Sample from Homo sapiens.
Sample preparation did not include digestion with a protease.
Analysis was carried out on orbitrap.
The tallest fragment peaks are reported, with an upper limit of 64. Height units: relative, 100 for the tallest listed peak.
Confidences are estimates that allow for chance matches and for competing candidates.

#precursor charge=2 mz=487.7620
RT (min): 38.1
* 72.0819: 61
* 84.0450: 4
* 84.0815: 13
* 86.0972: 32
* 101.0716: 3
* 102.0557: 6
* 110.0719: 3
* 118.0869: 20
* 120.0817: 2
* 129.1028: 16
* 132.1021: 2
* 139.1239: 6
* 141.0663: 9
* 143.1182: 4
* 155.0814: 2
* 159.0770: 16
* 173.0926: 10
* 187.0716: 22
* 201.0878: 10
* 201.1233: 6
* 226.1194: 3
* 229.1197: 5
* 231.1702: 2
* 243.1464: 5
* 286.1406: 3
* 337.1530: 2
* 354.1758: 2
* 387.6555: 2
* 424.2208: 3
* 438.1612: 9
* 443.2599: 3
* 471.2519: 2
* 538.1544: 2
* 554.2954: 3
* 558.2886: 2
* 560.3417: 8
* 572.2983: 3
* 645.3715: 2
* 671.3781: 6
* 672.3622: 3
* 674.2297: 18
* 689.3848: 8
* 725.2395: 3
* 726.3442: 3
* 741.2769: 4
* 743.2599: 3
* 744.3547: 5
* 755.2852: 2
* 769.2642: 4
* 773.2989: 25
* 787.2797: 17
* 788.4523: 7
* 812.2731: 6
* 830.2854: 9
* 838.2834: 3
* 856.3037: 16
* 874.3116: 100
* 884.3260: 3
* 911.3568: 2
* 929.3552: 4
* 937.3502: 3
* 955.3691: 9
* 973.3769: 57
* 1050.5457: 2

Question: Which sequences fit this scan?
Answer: GEVENKSLV (firm, 99%)

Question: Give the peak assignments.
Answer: 72.0819 V immonium, 84.0450 E-H2O immonium, 84.0815 K-NH3 immonium, 86.0972 L/I immonium, 102.0557 E immonium, 118.0869 y1, 159.0770 a2, 187.0716 b2, 231.1702 y2, 286.1406 b3, 443.2599 internal-NKSL, 560.3417 y5, 671.3781 y6-H2O, 672.3622 y6-NH3, 689.3848 y6, 726.3442 b7-H2O, 744.3547 b7, 788.4523 y7

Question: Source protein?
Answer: A-kinase anchor protein 17A (AKAP17A, Q02040), residues 81 to 89.

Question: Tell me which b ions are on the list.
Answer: b2, b3 and b7.

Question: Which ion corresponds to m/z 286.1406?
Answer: The peak at m/z 286.1406 comes from b3, that is, the first 3 residues (GEV), charge 1+.